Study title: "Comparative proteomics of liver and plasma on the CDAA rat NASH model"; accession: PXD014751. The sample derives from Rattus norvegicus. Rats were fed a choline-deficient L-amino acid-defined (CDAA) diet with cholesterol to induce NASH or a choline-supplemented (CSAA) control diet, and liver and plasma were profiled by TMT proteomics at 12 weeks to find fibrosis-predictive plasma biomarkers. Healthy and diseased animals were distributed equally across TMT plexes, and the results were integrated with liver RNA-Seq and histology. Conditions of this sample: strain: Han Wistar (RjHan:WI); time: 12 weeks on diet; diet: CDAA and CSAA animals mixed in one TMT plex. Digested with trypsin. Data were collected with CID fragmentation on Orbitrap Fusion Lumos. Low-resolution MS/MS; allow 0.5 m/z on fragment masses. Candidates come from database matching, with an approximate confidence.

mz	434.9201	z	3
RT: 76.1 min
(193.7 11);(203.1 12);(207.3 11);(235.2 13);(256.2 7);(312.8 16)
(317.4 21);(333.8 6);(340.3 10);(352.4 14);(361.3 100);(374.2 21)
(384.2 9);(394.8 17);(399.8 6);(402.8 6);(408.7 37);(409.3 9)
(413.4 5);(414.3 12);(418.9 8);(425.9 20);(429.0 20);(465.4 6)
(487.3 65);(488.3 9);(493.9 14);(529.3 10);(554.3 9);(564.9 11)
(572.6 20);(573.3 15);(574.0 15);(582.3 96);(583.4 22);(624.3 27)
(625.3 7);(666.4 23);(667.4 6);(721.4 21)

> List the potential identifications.
  [+229.1629]-SPPAPHLQAR (99%)

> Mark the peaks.
| m/z | ion |
|---|---|
| 374.2 | y3 |
| 487.3 | y4 |
| 624.3 | y5 |
| 312.8 | y5++ |
| 721.4 | y6 |
| 361.3 | y6++ |
| 493.9 | y9++ |
| 414.3 | b2 |
| 256.2 | b3++ |
| 582.3 | b4 |
| 340.3 | b5++ |
| 408.7 | b6++ |
| 465.4 | b7++ |
| 529.3 | b8++ |
| 564.9 | b9++ |
| 399.8 | b6-H2O++ |
| 554.3 | a4 |
| 429.0 | p-H2O+++ |
| 488.3 | y4 13C |
| 583.4 | b4 13C |
| 625.3 | y5 13C |

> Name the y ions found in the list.
y3, y4, y5, y6 and y9.